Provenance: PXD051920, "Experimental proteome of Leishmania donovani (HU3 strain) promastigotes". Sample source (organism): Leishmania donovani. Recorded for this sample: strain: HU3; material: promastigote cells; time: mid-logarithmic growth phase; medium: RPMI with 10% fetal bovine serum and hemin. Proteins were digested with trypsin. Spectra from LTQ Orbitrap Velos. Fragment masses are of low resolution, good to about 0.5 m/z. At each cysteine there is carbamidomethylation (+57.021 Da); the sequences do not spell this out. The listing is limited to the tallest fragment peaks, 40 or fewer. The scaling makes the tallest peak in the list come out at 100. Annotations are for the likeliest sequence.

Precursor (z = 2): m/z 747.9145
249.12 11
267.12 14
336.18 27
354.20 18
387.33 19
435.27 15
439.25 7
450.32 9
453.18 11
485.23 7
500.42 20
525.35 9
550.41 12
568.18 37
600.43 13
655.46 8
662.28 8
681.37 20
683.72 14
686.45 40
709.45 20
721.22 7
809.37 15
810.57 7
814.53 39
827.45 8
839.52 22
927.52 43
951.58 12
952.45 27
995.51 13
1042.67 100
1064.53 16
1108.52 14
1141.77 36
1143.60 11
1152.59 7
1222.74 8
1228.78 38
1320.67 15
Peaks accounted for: 387.33: y(3), 500.42: y(4), 686.45: y(5), 814.53: y(6), 927.52: y(7), 1042.67: y(8), 1141.77: y(9), 1228.78: y(10), 683.72: y(11)++, 267.12: b(2), 354.20: b(3), 453.18: b(4), 568.18: b(5), 681.37: b(6), 809.37: b(7), 995.51: b(8), 1108.52: b(9), 1320.67: b(11), 249.12: b(2)-H2O, 336.18: b(3)-H2O, 435.27: b(4)-H2O, 810.57: b(7) M+1
What it could be:
1. [Acetyl]-SHSVDLQWILVR | 99%
Mods: acetylation on the N-terminus; Elemental formula: C68H107N19O19; Monoisotopic mass: 1493.7991 Da; Error: +10.3 ppm; Bond coverage: 10 of 11; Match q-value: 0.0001; Precursor neutral mass: 1493.814 Da; Order not shown by the fragments: L10-V11